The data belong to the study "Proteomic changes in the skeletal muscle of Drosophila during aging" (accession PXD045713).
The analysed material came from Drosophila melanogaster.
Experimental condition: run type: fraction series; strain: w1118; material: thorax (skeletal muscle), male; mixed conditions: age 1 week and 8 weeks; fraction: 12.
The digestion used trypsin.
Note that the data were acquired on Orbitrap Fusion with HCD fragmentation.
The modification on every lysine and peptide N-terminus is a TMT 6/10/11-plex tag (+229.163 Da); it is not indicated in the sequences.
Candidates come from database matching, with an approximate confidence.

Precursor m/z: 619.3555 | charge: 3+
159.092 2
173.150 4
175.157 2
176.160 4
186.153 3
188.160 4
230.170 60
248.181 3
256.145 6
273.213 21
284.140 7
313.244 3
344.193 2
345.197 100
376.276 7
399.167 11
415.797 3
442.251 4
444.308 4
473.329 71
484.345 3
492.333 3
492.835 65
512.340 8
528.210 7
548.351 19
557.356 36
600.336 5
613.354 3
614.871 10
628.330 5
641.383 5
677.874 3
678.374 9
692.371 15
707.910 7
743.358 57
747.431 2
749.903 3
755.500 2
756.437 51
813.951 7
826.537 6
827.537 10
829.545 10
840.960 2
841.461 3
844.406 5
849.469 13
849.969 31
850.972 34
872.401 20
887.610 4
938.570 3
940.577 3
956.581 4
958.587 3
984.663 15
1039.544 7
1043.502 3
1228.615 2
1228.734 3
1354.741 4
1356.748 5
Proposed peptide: DPWDEPGKPK
Estimated probability: 99%
Modifications: only the fixed ones
Calculated mass: 1855.0448 Da
Precursor mass error: -0.1 ppm
Explained intensity: 74%
Order not fixed by the main ion series: none
Fragment ions:
376.276 y1
473.329 y2
415.797 y3^2+
887.610 y4
444.308 y4^2+
984.663 y5
492.835 y5^2+
557.356 y6^2+
1228.734 y7
614.871 y7^2+
707.910 y8^2+
756.437 y9^2+
345.197 b1
442.251 b2
628.330 b3
743.358 b4
872.401 b5
692.371 b8^2+
548.351 y6-18^2+
747.431 y9-18^2+
600.336 a3
844.406 a5
613.354 prec-18^3+
256.145 int(PW-28)
284.140 int(PW)
399.167 int(PWD)
512.340 int(PGK)
528.210 int(PWDE)
641.383 int(EPGK)
159.092 imm W
230.170 tag ion